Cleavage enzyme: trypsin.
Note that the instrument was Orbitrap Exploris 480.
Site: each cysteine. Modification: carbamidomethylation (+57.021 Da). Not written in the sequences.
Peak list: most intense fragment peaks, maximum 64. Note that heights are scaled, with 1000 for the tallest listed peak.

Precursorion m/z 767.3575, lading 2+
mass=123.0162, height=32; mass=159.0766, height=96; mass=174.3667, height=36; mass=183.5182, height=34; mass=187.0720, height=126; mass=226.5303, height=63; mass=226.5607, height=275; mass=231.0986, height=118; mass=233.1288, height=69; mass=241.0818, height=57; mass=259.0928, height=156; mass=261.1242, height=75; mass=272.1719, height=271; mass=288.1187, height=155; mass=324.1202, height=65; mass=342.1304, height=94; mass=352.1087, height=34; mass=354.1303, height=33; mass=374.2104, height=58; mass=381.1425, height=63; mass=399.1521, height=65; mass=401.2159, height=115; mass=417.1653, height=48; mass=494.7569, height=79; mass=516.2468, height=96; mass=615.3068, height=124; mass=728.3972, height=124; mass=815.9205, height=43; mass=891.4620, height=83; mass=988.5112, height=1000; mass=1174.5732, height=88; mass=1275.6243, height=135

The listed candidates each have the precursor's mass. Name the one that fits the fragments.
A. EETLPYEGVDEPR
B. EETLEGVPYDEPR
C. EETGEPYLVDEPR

C: EETGEPYLVDEPR. A count of matched b and y ions gives 7 for A, 6 for B and 12 for C.

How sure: 99%
Assignments: 159.0766 (internal TG); 187.0720 (internal GE); 231.0986 (a2); 233.1288 (internal PY-CO); 241.0818 (b2-H2O); 259.0928 (b2); 261.1242 (internal PY); 272.1719 (y2); 288.1187 (internal ETG); 342.1304 (b3-H2O); 374.2104 (internal PYL); 399.1521 (b4-H2O); 401.2159 (y3); 417.1653 (b4); 494.7569 (y8^2); 516.2468 (y4); 615.3068 (y5); 728.3972 (y6); 891.4620 (y7); 988.5112 (y8); 1174.5732 (y10); 1275.6243 (y11)